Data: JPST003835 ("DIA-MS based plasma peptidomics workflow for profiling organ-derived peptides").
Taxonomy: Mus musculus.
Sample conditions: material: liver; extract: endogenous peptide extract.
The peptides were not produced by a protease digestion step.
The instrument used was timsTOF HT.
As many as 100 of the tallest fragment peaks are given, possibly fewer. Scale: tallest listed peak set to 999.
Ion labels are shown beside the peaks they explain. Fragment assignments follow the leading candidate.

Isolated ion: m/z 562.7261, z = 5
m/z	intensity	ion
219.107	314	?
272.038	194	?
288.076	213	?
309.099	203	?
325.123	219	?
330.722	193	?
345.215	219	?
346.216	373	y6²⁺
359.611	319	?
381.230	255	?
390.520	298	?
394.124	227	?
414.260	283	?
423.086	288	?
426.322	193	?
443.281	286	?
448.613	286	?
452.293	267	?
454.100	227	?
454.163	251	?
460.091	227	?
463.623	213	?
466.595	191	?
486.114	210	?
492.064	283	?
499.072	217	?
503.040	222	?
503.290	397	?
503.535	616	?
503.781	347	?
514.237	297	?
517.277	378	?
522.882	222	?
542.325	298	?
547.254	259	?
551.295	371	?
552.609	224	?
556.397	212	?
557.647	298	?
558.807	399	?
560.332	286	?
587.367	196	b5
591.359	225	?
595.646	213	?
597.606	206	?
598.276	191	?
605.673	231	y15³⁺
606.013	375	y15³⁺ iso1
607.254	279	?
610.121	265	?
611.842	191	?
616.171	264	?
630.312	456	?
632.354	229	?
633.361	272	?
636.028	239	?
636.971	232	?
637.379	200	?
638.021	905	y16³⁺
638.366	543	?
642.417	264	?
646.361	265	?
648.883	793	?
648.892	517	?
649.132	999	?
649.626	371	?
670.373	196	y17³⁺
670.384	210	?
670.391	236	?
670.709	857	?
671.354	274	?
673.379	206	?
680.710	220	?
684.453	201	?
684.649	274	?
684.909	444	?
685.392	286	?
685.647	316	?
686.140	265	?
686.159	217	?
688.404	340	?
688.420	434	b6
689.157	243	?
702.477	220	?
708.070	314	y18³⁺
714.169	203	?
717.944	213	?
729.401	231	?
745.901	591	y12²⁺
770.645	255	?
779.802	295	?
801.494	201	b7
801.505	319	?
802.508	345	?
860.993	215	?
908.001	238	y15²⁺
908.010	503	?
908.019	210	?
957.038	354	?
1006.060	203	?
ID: AFVRLTLPPPKVVDRWNEKRALFG, probable, 90%
Modifications: none | Elemental formula: C132H209N37O31 | Monoisotopic mass: 2808.5915 Da | Precursor error: +0.9 ppm | Explained intensity: 13% | Cleavages seen: 7 of 23 | Source protein: Large ribosomal subunit protein mL51 (Mrpl51, Q9CPY1) | Location: 32-55 | Protein's organism: Mus musculus | Observed mass: 2808.594 Da